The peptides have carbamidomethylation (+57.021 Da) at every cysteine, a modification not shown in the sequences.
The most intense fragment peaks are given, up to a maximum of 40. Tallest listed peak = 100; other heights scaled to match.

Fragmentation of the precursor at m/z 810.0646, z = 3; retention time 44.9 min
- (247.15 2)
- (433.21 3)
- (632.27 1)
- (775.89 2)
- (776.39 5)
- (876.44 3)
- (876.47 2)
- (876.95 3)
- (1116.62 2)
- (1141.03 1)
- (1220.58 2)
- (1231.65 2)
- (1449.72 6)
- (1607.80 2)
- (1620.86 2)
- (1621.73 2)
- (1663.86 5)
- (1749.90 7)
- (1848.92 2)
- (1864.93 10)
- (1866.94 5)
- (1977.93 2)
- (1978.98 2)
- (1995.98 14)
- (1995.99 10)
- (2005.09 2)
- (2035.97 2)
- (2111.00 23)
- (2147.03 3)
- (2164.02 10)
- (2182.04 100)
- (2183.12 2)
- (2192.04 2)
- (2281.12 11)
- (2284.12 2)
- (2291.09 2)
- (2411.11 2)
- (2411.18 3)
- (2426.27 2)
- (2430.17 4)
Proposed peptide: FVADMNSLTSMDLKDDAEKLGK
Assignment confidence: 0.90
Mods: none
Molecular formula: C103H170N26O37S2
Calculated monoisotopic mass: 2427.1662 Da
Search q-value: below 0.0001
Measured neutral mass: 2427.172 Da
Order not shown by the fragments: N6-S7, S10-M11, L13-K22
Ions assigned:
- (247.15 2) "b2"
- (433.21 3) "b4"
- (632.27 1) "?"
- (775.89 2) "y14^2"
- (776.39 5) "?"
- (876.44 3) "?"
- (876.47 2) "?"
- (876.95 3) "?"
- (1116.62 2) "y10"
- (1141.03 1) "?"
- (1220.58 2) "?"
- (1231.65 2) "y11"
- (1449.72 6) "y13"
- (1607.80 2) "?"
- (1620.86 2) "?"
- (1621.73 2) "?"
- (1663.86 5) "y15"
- (1749.90 7) "?"
- (1848.92 2) "?"
- (1864.93 10) "y17"
- (1866.94 5) "?"
- (1977.93 2) "y18-H2O"
- (1978.98 2) "y18-NH3"
- (1995.98 14) "y18"
- (1995.99 10) "?"
- (2005.09 2) "?"
- (2035.97 2) "?"
- (2111.00 23) "y19"
- (2147.03 3) "?"
- (2164.02 10) "y20-H2O"
- (2182.04 100) "y20"
- (2183.12 2) "?"
- (2192.04 2) "?"
- (2281.12 11) "y21"
- (2284.12 2) "?"
- (2291.09 2) "?"
- (2411.11 2) "?"
- (2411.18 3) "?"
- (2426.27 2) "?"
- (2430.17 4) "?"

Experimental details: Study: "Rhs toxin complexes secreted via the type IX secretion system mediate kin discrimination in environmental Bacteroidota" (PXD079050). The sample was obtained from Chryseobacterium nematophagum. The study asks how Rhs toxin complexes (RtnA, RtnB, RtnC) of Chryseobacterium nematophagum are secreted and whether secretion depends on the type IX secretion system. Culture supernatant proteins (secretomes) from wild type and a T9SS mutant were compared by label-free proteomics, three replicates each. The sample: material: culture supernatant (secreted proteins); time: overnight culture; extract: TCA precipitation. Digestion: trypsin. Spectra from timsTOF HT.